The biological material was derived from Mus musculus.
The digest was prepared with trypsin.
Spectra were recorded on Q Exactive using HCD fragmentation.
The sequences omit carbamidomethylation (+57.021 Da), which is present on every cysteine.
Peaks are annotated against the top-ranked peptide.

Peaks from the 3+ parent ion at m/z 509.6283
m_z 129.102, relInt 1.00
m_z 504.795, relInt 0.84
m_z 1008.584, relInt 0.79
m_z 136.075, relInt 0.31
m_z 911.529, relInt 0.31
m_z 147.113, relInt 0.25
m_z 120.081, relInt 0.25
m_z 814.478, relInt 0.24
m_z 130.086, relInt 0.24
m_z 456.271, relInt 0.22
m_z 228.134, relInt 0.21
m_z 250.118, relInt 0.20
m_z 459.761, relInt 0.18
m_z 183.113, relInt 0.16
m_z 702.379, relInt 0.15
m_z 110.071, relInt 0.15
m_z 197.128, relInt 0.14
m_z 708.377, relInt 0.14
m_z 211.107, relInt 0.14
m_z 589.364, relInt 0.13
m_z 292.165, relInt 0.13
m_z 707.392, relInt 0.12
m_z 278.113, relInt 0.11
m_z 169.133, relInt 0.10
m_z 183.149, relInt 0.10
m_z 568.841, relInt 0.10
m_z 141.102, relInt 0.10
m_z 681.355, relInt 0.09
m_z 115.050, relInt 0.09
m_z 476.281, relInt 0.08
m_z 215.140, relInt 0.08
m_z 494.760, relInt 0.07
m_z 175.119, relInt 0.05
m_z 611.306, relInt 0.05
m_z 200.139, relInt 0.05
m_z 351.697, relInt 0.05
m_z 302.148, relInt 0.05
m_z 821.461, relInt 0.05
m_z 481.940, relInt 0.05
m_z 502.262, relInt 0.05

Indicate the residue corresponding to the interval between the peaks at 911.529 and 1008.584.
Gap 97.055: proline (P), residue mass 97.053.

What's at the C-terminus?
K = lysine.

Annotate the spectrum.
147.113: y1 | 589.364: y4 | 814.478: y6 | 911.529: y7 | 456.271: y7++ | 1008.584: y8 | 504.795: y8++ | 568.841: y9++ | 707.392: y11++ | 228.134: b2 | 129.102: y1-H2O | 130.086: y1-NH3 | 211.107: b2-NH3 | 502.262: b4-NH3 | 200.139: a2 | 250.118: int(NY-CO) | 278.113: int(NY) | 292.165: int(YK) | 136.075: immonium Y

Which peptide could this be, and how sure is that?
LNYKPPPQK(gg)SLK
Certainty: 99%

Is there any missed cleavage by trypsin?
Missed cleavages: none.

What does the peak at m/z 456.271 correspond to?
At m/z 456.271 the ion is y7++, which denotes the last 7 residues (PPQKSLK), charge 2+.

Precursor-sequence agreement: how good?
Since the calculated m/z is 509.6278, the error works out to +0.9 ppm.

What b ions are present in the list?
b2.